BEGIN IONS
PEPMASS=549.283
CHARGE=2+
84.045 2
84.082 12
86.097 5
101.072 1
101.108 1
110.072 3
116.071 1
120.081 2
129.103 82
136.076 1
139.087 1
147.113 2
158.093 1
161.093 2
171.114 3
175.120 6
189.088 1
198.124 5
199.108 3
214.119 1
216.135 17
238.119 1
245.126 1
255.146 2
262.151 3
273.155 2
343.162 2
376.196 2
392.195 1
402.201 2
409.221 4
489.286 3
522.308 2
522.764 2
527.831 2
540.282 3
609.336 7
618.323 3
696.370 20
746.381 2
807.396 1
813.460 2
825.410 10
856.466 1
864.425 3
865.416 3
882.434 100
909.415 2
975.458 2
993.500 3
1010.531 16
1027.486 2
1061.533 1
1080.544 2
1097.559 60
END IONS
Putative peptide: SKGESSLFSR - almost certain
Modified residues: none
Theoretical neutral mass: 1096.5513 Da
Explained intensity: 70%
Observed mass: 1096.551 Da
Order not shown by the fragments: none
Ion assignments:
mz,ion
175.12,y1
262.15,y2
409.22,y3
522.31,y4
609.34,y5
696.37,y6
825.41,y7
882.43,y8
1010.53,y9
216.14,b2
273.16,b3
402.20,b4
158.09,y1-NH3
245.13,y2-NH3
392.20,y3-NH3
807.40,y7-H2O
864.43,y8-H2O
865.42,y8-NH3
993.50,y9-NH3
198.12,b2-H2O
199.11,b2-NH3
255.15,b3-H2O
540.28,prec-H2O++
1097.56,prec
84.05,imm. E-H2O
84.08,imm. K-NH3
86.10,imm. L/I
101.11,imm. K
120.08,imm. F

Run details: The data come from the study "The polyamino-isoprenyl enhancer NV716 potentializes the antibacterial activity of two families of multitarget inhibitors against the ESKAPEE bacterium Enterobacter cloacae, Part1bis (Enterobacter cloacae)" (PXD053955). The origin of the sample is Enterobacter cloacae. Experimental condition: strain: ATCC 23355; material: cell lysate; extract: streptavidin enrichment of click-labelled proteins. Cleaved with trypsin. What were the spectra measured on? Q Exactive Plus. Fragment m/z values are singly charged equivalents where a charge could be assigned, and as recorded otherwise.